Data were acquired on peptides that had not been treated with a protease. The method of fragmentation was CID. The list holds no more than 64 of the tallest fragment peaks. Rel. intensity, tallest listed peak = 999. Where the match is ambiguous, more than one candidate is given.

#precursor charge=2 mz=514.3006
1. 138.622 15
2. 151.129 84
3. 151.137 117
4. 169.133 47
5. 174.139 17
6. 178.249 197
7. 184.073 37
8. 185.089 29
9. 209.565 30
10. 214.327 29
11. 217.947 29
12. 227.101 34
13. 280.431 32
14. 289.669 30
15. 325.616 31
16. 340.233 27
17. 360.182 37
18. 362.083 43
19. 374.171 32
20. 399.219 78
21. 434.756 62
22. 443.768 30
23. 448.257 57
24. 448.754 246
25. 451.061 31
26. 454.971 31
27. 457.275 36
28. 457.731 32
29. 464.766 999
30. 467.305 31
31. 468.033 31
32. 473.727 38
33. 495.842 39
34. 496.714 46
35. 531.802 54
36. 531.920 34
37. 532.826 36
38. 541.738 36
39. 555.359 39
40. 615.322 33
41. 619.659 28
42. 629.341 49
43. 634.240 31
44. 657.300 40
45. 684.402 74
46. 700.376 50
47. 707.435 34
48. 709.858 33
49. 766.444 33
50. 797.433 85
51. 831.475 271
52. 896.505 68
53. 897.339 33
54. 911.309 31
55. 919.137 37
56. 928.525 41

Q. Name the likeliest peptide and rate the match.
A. VPFERPAVI
Probability: 0.99
Other contenders: n/a

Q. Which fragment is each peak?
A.
169.133	a2
374.171	internal PFE
399.219	b7^2
448.754	b8^2
464.766	y8^2
555.359	y5
629.341	b5
684.402	y6
797.433	b7
831.475	y7
896.505	b8
928.525	y8

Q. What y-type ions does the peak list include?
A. y5, y6, y7 and y8.

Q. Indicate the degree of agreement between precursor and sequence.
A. By calculation the m/z is 514.3004, which means an error of +0.4 ppm.

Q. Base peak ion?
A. You are looking at y8^2 at m/z 464.766, which corresponds to the last 8 residues (PFERPAVI), charge 2+.

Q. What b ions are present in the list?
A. b5, b7 and b8.